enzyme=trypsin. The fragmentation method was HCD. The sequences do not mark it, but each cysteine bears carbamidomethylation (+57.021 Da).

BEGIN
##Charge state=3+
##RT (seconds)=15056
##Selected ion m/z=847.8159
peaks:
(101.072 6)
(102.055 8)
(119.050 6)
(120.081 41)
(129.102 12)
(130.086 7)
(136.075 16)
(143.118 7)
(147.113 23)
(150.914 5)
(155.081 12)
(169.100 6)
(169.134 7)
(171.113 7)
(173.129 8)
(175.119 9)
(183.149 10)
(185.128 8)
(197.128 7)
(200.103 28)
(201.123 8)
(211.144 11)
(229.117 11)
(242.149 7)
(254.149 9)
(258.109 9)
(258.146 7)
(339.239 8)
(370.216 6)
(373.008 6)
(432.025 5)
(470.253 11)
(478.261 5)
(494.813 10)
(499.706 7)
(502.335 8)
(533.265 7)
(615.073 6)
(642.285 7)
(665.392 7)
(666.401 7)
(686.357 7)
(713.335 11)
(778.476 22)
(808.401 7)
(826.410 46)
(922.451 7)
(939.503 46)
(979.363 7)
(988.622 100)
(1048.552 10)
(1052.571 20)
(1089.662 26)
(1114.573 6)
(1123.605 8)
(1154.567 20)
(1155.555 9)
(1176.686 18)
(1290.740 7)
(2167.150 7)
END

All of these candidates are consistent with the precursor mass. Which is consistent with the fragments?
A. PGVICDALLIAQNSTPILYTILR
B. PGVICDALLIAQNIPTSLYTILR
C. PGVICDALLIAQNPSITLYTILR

Candidate A. Matching the b and y ions to the spectrum gives 17 for A, 14 for B and 14 for C.

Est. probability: 90%
Peaks accounted for: Q immonium at 101.072; Y immonium at 136.075; b(2)+ at 155.081; y(1)+ at 175.119; int(PI-CO) at 183.149; int(AL) at 185.128; int(AQ) at 200.103; int(PI) at 211.144; b(3)+ at 254.149; y(8)++ at 494.813; y(4)+ at 502.335; b(6)+ at 642.285; y(5)+ at 665.392; b(7)+ at 713.335; y(6)+ at 778.476; b(8)-H2O+ at 808.401; b(8)+ at 826.410; b(9)+ at 939.503; y(8)+ at 988.622; b(10)+ at 1052.571; y(9)+ at 1089.662; b(11)+ at 1123.605; y(10)+ at 1176.686; y(11)+ at 1290.740